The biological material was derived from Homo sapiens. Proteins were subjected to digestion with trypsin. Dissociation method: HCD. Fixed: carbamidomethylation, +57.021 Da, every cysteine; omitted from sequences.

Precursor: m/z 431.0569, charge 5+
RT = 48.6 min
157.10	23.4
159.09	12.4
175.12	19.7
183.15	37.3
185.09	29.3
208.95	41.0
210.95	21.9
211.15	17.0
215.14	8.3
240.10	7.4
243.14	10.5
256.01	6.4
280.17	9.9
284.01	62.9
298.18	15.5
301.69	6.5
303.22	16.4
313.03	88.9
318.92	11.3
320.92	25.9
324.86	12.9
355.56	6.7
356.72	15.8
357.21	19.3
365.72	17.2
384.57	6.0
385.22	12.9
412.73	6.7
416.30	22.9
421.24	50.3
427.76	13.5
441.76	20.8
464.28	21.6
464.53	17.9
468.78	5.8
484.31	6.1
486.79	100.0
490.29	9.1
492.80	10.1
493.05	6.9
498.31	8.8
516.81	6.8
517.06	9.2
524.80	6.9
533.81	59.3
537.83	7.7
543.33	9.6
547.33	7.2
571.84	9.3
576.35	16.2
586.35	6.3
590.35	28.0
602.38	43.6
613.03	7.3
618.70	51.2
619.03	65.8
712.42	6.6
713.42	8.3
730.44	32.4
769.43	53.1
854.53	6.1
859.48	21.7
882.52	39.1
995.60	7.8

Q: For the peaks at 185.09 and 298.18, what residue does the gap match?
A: That is a gap of 113.09, so it matches leucine or isoleucine (L/I) (residue mass 113.08).

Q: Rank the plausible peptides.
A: SPLPTKRGTAGLLEQWLKR (99%)

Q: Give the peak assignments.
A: 157.10: a2; 159.09: imm. W; 175.12: y1; 183.15: internal PL-CO; 185.09: b2; 211.15: internal PL; 215.14: internal LE-CO; 243.14: internal LE; 280.17: b3-H2O; 298.18: b3; 301.69: y4++; 303.22: y2; 324.86: y7+++; 357.21: y5-NH3++; 365.72: y5++; 416.30: y3; 421.24: y6-H2O++; 486.79: y7++; 524.80: b11-H2O++; 533.81: b11++; 543.33: y8++; 571.84: y9++; 586.35: y15+++; 590.35: b12++; 602.38: y4; 618.70: y16+++; 619.03: y16+++ isotope; 713.42: y5-NH3; 730.44: y5; 859.48: y6

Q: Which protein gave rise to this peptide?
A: Abasic site processing protein HMCES (HMCES, Q96FZ2), residues 322 to 340.